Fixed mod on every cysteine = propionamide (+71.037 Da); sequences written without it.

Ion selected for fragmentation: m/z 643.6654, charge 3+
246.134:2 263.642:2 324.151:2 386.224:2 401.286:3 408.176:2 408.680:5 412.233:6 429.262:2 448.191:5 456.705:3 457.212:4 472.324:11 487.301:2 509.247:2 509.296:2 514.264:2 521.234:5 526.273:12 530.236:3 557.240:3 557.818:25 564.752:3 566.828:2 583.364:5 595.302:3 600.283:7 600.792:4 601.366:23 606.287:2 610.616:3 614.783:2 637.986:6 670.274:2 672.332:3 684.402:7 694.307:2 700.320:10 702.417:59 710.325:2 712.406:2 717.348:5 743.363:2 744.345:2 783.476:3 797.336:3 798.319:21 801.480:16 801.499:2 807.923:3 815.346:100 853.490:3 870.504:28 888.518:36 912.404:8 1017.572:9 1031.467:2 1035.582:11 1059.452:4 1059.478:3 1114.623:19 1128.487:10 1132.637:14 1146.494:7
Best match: RPSANCDPFS(-h2o)VTEALIR, probable, 90%
Monoisotopic mass: 1927.9574 Da; Precursor error: +8.8 ppm; Matched intensity: 73%; Bonds covered: 11 of 16; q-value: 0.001; Taxon: Homo sapiens; Measured neutral mass: 1927.974 Da; Order not fixed by the main ion series: R1-A4, L15-R17
Labelled peaks: 263.642 (b5^2+), 401.286 (y3), 408.176 (b7^2+), 412.233 (b4), 448.191 (b8-NH3^2+), 456.705 (b8^2+), 472.324 (y4), 509.247 (b5-NH3), 509.296 (y9^2+), 514.264 (internal PFS(-h2o)VT), 521.234 (b9-H2O^2+), 526.273 (b5), 530.236 (b9^2+), 557.818 (y10^2+), 564.752 (b10^2+), 601.366 (y5), 637.986 (precursor-NH3^3+), 684.402 (y6-H2O), 700.320 (b6), 702.417 (y6), 783.476 (y7-H2O), 797.336 (b7-H2O), 798.319 (b7-NH3), 801.480 (y7), 815.346 (b7), 870.504 (y8), 912.404 (b8), 1017.572 (y9), 1031.467 (a9), 1059.478 (b9), 1114.623 (y10), 1128.487 (b10)

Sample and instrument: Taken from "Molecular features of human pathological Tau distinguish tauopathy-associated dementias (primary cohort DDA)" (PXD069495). Sample origin: Homo sapiens. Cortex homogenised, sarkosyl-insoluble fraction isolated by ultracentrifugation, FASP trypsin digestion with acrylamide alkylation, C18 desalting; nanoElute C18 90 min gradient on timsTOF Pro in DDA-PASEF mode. Experimental condition: material: cerebral cortex; clinical group: Alzheimer disease; extract: sarkosyl-insoluble fraction. The enzyme used for digestion was trypsin. The instrument was timsTOF Pro.